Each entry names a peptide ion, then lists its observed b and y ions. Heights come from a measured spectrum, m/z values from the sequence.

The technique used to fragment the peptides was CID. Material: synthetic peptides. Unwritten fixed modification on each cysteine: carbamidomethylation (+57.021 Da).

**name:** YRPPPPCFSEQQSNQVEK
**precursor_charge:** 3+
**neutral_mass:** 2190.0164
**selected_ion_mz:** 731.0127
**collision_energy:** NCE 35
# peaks
- 257.642,"20" (b4²⁺)
- 276.155,"80" (y2)
- 306.169,"20" (b5²⁺)
- 320.172,"220" (b2)
- 354.695,"30" (b6²⁺)
- 375.224,"120" (y3)
- 417.224,"30" (b3)
- 434.710,"80" (b7²⁺)
- 480.741,"50" (y8²⁺)
- 503.282,"80" (y4)
- 508.245,"210" (b8²⁺)
- 514.277,"10" (b4)
- 545.262,"30" (y9²⁺)
- 551.761,"260" (b9²⁺)
- 588.778,"90" (y10²⁺)
- 611.330,"30" (b5)
- 616.282,"350" (b10²⁺)
- 617.325,"280" (y5)
- 662.312,"110" (y11²⁺)
- 680.311,"659" (b11²⁺)
- 704.357,"589" (y6)
- 708.383,"30" (b6)
- 744.340,"669" (b12²⁺)
- 787.856,"320" (b13²⁺)
- 790.854,"30" (y13²⁺)
- 832.416,"360" (y7)
- 839.380,"70" (y14²⁺)
- 844.878,"70" (b14²⁺)
- 868.413,"100" (b7)
- 887.907,"20" (y15²⁺)
- 908.907,"390" (b15²⁺)
- 936.433,"999" (y16²⁺)
- 958.441,"589" (b16²⁺)
- 960.474,"250" (y8)
- 1014.484,"130" (y17²⁺)
- 1015.482,"210" (b8)
- 1022.963,"649" (b17²⁺)
- 1089.517,"110" (y9)
- 1102.514,"50" (b9)
- 1176.549,"110" (y10)
- 1231.556,"70" (b10)
- 1323.618,"40" (y11)
- 1359.615,"30" (b11)
- 1580.701,"20" (y13)

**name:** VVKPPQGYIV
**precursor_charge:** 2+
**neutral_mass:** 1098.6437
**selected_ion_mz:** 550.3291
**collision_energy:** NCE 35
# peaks
- 199.144,"140" (b2)
- 231.170,"60" (y2)
- 327.239,"110" (b3)
- 435.248,"140" (b8²⁺)
- 451.255,"110" (y4)
- 491.790,"659" (b9²⁺)
- 500.795,"50" (y9²⁺)
- 649.403,"40" (b6)
- 706.425,"10" (b7)
- 773.419,"999" (y7)
- 869.488,"170" (b8)
- 901.514,"669" (y8)
- 982.572,"50" (b9)
- 1000.583,"20" (y9)

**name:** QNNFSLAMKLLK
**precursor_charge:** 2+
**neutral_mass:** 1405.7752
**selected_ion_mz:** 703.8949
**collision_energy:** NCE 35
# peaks
- 243.109,"110" (b2)
- 260.197,"250" (y2)
- 357.152,"30" (b3)
- 373.281,"270" (y3)
- 408.772,"10" (y7²⁺)
- 452.288,"80" (y8²⁺)
- 501.376,"60" (y4)
- 504.220,"500" (b4)
- 517.758,"130" (b9²⁺)
- 574.300,"699" (b10²⁺)
- 582.844,"999" (y10²⁺)
- 591.252,"70" (b5)
- 630.842,"170" (b11²⁺)
- 632.416,"330" (y5)
- 639.866,"210" (y11²⁺)
- 775.373,"859" (b7)
- 816.538,"20" (y7)
- 903.570,"260" (y8)
- 906.414,"30" (b8)
- 1034.509,"330" (b9)
- 1050.638,"10" (y9)
- 1147.593,"470" (b10)
- 1164.681,"250" (y10)
- 1260.677,"330" (b11)
- 1278.724,"80" (y11)

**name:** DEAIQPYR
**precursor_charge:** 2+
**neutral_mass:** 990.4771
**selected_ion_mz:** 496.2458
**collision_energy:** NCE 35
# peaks
- 175.119,"20" (y1)
- 245.077,"260" (b2)
- 316.114,"460" (b3)
- 338.182,"20" (y2)
- 374.211,"40" (y6²⁺)
- 429.198,"569" (b4)
- 435.235,"629" (y3)
- 438.732,"20" (y7²⁺)
- 557.257,"230" (b5)
- 563.294,"999" (y4)
- 676.378,"290" (y5)
- 747.415,"360" (y6)
- 817.373,"40" (b7)

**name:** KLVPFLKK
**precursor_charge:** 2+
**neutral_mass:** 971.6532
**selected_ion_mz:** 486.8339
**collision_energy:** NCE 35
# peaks
- 147.113,"50" (y1)
- 242.186,"120" (b2)
- 268.184,"10" (y4²⁺)
- 275.208,"40" (y2)
- 293.192,"70" (b5²⁺)
- 316.710,"20" (y5²⁺)
- 341.255,"310" (b3)
- 366.244,"10" (y6²⁺)
- 388.292,"60" (y3)
- 413.781,"50" (b7²⁺)
- 422.786,"130" (y7²⁺)
- 438.307,"30" (b4)
- 535.360,"30" (y4)
- 585.376,"50" (b5)
- 632.413,"999" (y5)
- 698.460,"170" (b6)
- 731.481,"559" (y6)
- 826.555,"410" (b7)
- 844.565,"679" (y7)

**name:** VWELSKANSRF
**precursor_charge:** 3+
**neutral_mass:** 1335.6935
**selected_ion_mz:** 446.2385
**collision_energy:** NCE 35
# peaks
- 286.155,"130" (b2)
- 361.701,"10" (y6²⁺)
- 405.217,"50" (y7²⁺)
- 407.727,"20" (b7²⁺)
- 415.198,"20" (b3)
- 461.759,"130" (y8²⁺)
- 526.280,"999" (y9²⁺)
- 586.315,"30" (b10²⁺)
- 619.320,"100" (y10²⁺)

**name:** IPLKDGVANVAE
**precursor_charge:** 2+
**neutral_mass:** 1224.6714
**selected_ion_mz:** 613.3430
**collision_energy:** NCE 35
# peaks
- 211.144,"30" (b2)
- 219.098,"60" (y2)
- 318.166,"10" (y3)
- 324.228,"50" (b3)
- 397.742,"20" (b8²⁺)
- 432.209,"50" (y4)
- 452.323,"40" (b4)
- 454.764,"50" (b9²⁺)
- 503.246,"60" (y5)
- 504.298,"330" (b10²⁺)
- 508.275,"60" (y10²⁺)
- 539.816,"410" (b11²⁺)
- 556.801,"999" (y11²⁺)
- 567.350,"80" (b5)
- 602.314,"30" (y6)
- 624.372,"20" (b6)
- 659.336,"20" (y7)
- 723.440,"190" (b7)
- 774.363,"60" (y8)
- 794.477,"190" (b8)
- 902.458,"60" (y9)
- 908.520,"140" (b9)
- 1007.588,"250" (b10)
- 1015.542,"70" (y10)
- 1078.625,"60" (b11)
- 1112.595,"30" (y11)

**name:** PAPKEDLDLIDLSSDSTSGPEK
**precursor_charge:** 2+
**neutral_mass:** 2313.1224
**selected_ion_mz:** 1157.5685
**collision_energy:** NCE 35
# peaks
- 373.208,"10" (y3)
- 430.230,"30" (y4)
- 517.262,"40" (y5)
- 523.287,"20" (b5)
- 618.309,"20" (y6)
- 638.314,"40" (b6)
- 705.341,"190" (y7)
- 751.398,"50" (b7)
- 820.368,"40" (y8)
- 866.425,"140" (b8)
- 896.428,"10" (y17²⁺)
- 907.400,"130" (y9)
- 971.468,"10" (b19²⁺)
- 979.509,"130" (b9)
- 994.432,"250" (y10)
- 1019.994,"10" (b20²⁺)
- 1024.997,"20" (y19²⁺)
- 1073.524,"999" (y20²⁺)
- 1084.516,"90" (b21²⁺)
- 1092.594,"270" (b10)
- 1107.516,"380" (y11)
- 1109.042,"180" (y21²⁺)
- 1207.620,"260" (b11)
- 1222.543,"390" (y12)
- 1320.705,"140" (b12)
- 1335.627,"180" (y13)
- 1407.737,"60" (b13)
- 1448.712,"270" (y14)
- 1494.769,"20" (b14)
- 1563.738,"100" (y15)
- 1609.796,"110" (b15)
- 1676.823,"120" (y16)
- 1791.849,"60" (y17)
- 1797.875,"20" (b17)
- 1884.907,"20" (b18)
- 1920.892,"50" (y18)
- 1941.929,"20" (b19)

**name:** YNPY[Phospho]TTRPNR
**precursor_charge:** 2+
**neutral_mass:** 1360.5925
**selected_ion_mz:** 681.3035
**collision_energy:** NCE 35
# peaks
- 278.114,"30" (b2)
- 372.709,"10" (y6²⁺)
- 386.215,"120" (y3)
- 494.224,"40" (y7²⁺)
- 542.750,"999" (y8²⁺)
- 599.772,"80" (y9²⁺)
- 618.196,"30" (b4)
- 643.363,"30" (y5)
- 744.411,"30" (y6)
- 976.392,"140" (b7)
- 987.441,"30" (y7)
- 1084.494,"190" (y8)
- 1187.488,"20" (b9)